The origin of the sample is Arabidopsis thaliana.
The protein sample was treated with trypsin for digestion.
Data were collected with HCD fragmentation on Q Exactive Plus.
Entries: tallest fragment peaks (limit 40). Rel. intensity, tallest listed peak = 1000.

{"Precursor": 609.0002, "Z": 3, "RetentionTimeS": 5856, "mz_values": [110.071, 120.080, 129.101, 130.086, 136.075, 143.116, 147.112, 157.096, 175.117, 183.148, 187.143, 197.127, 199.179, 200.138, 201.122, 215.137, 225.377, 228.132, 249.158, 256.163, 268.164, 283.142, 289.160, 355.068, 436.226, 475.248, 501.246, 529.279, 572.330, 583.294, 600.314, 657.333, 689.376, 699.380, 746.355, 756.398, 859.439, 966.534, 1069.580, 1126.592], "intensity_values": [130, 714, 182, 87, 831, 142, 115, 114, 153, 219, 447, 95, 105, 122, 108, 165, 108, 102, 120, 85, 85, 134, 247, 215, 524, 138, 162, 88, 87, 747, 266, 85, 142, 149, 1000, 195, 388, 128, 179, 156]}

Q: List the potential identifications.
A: VGVAMAAVGPIIYFFGGR
Confidence in the match: almost certain, 99%

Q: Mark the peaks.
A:
| m/z | ion |
|---|---|
| 746.355 | y6+ |
| 136.075 | imm Y |
| 583.294 | y5+ |
| 120.080 | imm F |
| 436.226 | y4+ |
| 859.439 | y7+ |
| 600.314 | b7+ |
| 289.160 | y3+ |
| 756.398 | b9+ |
| 129.101 | a2+ |
| 1069.580 | y9+ |
| 1126.592 | y10+ |
| 175.117 | y1+ |
| 699.380 | b8+ |
| 966.534 | b11+ |
| 157.096 | b2+ |
| 228.132 | int. GVA |
| 529.279 | b6+ |
| 268.164 | int. GPI |
| 256.163 | b3+ |

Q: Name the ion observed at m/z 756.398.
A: m/z 756.398 is labelled b9+, which refers to the first 9 residues (VGVAMAAVG), charge 1+.

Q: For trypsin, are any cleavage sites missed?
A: No missed cleavages.